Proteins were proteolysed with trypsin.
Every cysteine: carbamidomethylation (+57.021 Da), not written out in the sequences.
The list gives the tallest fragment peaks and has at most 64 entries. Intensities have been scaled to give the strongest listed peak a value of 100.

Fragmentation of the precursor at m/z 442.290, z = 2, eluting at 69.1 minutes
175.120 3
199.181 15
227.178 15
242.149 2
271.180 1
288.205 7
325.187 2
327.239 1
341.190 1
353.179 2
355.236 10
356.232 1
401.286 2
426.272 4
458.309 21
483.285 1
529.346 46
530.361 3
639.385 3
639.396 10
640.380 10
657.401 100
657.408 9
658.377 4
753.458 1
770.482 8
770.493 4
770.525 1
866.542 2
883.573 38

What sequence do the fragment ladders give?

With m/z 442.290 and charge 2+, the precursor has a neutral mass of 882.565 Da.

The y ladder begins at 19.018 (water plus a proton) and is read from the C-terminus:
y1 175.120: +156.102 = R
y2 288.205: +113.085 = L/I
y3 401.286: +113.081 = L/I
y4 458.309: +57.023 = G
y5 529.346: +71.037 = A
y6 657.401: +128.055 = Q
y7 770.493: +113.092 = L/I
MH+ minus the last y ion: 113.08 = L/I

b ladder, starting at 1.007 for a proton, read from the N-terminus:
b2 227.178: +226.171 = tentatively L/I + L/I
b3 355.236: +128.058 = Q
b4 426.272: +71.036 = A
b5 483.285: +57.013 = G
From the final b ion to the whole peptide (MH+ minus water): 382.28 = a stretch of undetermined residues

Assigned peptide LLQAGLLR, theoretical mass 882.565 Da. The steps do not tell L from I, so the letters chosen there are not shown by the ladders.

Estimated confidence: 99%
Annotated peaks: y1 175.120, a2 199.181, b2 227.178, internal LQ 242.149, y2-NH3 271.180, y2 288.205, a3 327.239, b3 355.236, y3 401.286, b4 426.272, y4 458.309, b5 483.285, y5 529.346, y6-NH3 640.380, y6 657.401, y7-NH3 753.458, y7 770.493, precursor 883.573